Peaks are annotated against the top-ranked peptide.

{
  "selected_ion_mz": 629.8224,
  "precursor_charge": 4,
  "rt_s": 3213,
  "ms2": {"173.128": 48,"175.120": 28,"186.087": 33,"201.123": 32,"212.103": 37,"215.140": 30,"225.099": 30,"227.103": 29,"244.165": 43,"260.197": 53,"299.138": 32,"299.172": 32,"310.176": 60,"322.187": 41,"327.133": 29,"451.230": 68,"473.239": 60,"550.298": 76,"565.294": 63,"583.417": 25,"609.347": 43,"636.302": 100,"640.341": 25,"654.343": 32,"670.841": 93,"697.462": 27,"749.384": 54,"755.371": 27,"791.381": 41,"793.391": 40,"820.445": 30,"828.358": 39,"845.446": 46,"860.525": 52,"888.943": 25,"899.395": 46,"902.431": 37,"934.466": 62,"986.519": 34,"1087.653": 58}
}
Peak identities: y2 +YK 310.176; y3 +Y 473.239; y4 +Y 636.302; y5 +I 749.384; y7 +NA 934.466; b3 +AIH 322.187; b4 +E 451.230; b5 +V 550.298; b10++ 565.294; b12++ +PN 670.841; NAI internal 299.172
Suggested sequence: AIHEVPPHFTPNIENAIYYYK
Match probability: 0.99
Formula: C120H170N28O32
Mass error: +2.7 ppm
Share of listed intensity explained: 40%
Bonds covered: 10 of 20
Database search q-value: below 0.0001
Measured neutral mass: 2515.260 Da
Order not fixed by the main ion series: A1-H3, P6-T10, P11-N12, I13-E14, N15-A16, Y20-K21

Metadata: Species: Maribacter sp. MAR_2009_72. Recorded for this sample: strain: MAR_2009_72 (DSM 29384); material: cells; medium: HaHa_100V with 0.3 g/L casamino acids; treatment: galactose; dose: 2 g/L; time: harvest at OD600 0.25. Peptides were produced with trypsin as the protease. The spectra come from Q Exactive HF, and fragmentation was by HCD.